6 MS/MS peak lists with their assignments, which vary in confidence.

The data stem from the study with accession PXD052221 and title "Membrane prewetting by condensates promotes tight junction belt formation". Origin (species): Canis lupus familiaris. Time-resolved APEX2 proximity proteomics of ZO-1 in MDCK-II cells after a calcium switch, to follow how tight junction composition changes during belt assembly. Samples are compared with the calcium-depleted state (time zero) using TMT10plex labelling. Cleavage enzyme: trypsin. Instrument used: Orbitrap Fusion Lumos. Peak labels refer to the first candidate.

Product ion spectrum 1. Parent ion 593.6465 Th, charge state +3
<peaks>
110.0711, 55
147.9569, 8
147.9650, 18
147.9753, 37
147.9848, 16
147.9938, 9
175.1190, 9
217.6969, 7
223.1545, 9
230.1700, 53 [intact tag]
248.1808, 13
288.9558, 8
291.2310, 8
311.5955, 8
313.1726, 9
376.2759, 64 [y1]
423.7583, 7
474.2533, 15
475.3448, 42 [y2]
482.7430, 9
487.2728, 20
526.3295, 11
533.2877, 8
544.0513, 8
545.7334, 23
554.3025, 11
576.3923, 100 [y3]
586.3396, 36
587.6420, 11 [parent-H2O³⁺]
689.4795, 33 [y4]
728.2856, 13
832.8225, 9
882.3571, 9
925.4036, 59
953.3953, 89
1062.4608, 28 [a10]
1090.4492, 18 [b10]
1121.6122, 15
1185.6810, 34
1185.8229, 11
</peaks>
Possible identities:
  [Acetyl]-M[Oxidation]LEPTAM[Oxidation]AGNLTVK[TMT6plex]	75%
  none of these	25%

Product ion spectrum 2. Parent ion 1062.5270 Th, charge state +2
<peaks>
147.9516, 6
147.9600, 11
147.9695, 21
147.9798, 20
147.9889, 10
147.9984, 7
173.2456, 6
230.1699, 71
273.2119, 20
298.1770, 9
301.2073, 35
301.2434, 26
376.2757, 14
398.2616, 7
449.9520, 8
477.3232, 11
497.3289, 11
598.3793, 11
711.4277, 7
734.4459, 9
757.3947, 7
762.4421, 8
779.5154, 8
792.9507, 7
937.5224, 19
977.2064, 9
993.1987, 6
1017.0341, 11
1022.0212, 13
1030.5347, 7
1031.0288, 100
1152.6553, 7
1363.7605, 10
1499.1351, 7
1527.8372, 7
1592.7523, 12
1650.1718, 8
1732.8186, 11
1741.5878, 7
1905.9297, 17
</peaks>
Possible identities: unassigned

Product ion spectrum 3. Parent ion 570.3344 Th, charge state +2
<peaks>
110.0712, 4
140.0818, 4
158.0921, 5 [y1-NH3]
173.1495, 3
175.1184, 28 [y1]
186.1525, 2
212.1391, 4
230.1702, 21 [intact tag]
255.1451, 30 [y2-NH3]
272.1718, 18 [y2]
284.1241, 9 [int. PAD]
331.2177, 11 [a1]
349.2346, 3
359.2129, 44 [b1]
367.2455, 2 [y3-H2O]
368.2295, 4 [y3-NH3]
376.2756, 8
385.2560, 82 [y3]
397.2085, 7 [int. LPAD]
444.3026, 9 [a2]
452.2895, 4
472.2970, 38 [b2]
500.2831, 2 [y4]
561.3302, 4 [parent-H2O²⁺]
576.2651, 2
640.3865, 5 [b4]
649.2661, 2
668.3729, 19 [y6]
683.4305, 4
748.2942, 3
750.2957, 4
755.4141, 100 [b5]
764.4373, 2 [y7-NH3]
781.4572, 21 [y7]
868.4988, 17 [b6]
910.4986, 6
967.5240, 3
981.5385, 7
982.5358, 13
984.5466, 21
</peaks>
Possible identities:
  [TMT6plex]-ELPADLPR	95%

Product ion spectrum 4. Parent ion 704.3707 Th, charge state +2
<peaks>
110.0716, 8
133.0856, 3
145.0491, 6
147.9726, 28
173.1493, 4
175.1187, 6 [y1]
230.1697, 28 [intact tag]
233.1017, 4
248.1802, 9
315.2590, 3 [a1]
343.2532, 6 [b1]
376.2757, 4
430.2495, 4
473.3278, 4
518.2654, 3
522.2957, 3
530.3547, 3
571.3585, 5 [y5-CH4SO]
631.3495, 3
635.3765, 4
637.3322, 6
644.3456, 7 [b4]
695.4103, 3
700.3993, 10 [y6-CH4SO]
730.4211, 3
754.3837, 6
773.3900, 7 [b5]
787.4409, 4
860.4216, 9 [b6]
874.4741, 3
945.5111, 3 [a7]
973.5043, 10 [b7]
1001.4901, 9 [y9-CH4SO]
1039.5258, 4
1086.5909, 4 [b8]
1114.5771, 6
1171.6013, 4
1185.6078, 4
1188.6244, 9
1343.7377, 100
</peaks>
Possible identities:
  [TMT6plex]-LGEDESLLM[Oxidation]R	90%

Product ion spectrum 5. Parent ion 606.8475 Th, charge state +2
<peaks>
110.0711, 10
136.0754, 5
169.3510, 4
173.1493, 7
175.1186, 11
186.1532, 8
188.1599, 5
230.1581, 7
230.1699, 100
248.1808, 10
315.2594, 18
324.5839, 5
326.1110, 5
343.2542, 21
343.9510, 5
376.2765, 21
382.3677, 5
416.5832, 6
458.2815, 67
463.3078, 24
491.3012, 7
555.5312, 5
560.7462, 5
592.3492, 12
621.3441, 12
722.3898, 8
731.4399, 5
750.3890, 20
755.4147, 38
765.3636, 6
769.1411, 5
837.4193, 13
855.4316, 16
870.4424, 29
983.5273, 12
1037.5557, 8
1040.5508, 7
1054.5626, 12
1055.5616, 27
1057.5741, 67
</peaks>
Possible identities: not identified

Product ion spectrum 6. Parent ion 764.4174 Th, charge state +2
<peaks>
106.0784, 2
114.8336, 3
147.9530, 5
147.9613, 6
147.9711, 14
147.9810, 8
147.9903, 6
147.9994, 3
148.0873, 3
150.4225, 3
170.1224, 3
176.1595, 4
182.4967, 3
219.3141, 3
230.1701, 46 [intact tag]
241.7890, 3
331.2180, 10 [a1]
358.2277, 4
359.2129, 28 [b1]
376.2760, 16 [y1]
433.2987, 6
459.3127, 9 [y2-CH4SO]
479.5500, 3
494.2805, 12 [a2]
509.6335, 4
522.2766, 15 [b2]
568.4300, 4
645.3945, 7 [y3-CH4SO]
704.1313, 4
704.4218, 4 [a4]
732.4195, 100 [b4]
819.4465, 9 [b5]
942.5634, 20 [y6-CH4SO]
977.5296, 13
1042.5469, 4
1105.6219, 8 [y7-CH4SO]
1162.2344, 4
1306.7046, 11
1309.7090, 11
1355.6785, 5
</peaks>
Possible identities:
  [TMT6plex]-EYPLSWM[Oxidation]K[TMT6plex]	55%
  none of these	45%